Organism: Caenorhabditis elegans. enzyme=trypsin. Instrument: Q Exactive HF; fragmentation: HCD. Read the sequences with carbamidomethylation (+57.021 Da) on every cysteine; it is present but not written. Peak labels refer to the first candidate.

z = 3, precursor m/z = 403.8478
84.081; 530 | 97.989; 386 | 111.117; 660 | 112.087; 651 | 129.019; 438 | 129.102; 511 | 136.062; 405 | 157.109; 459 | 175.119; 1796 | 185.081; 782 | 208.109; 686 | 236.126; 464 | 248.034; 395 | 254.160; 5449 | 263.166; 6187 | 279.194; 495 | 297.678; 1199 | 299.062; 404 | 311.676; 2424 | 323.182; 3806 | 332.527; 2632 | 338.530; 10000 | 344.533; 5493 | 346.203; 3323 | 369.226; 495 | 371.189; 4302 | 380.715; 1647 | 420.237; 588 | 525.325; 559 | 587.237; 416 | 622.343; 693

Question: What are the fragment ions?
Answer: 175.119: y1, 525.325: y4, 263.166: y4(2+), 254.160: b2, 157.109: y1-H2O, 297.678: y5-H3PO4(2+), 346.203: y6-H3PO4(2+), 323.182: b3-H3PO4, 420.237: b4-H3PO4, 587.237: b5-H3PO4, 371.189: precursor-H3PO4(3+), 112.087: imm. R-NH3

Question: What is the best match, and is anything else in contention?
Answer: RPS[Phospho]PS[Phospho]PPRR
Match probability: 0.99

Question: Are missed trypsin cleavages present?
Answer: 1 left uncut: after R8.

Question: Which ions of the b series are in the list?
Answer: b2.

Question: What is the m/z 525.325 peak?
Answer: m/z 525.325 is identified as y4, representing the last 4 residues (PPRR), charge 1+.